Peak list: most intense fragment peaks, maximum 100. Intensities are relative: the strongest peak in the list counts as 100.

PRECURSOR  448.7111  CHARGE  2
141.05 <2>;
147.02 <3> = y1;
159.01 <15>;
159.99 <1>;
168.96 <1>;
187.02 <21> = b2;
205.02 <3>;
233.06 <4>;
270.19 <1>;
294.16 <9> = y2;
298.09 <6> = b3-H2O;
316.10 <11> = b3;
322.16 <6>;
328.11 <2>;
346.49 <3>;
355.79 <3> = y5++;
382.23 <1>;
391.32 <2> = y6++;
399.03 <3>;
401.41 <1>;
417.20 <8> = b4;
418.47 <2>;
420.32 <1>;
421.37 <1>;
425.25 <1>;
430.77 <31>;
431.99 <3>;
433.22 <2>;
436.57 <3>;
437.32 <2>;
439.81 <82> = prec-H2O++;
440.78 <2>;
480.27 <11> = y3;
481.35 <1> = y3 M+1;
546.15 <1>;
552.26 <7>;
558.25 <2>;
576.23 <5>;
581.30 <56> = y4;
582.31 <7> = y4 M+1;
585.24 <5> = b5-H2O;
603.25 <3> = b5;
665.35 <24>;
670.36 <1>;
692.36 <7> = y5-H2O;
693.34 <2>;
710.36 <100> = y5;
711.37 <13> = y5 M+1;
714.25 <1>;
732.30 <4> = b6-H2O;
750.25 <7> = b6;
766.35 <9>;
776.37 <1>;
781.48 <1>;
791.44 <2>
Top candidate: DAETWFK
Conf.: 0.99
Also possible: n/a
Modified residues: none; Molecular formula: C42H57N9O13; Monoisotopic mass: 895.4076 Da; Error: +0.1 ppm; Share of listed intensity explained: 71%; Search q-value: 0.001; Source protein: Protein S100 (S100A8, C3S7K5)

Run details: The peptides come from proteins digested with trypsin. The fragmentation method was CID, and the measurements were made on LTQ Orbitrap Velos. MS2 resolution: low (0.5 m/z tolerance).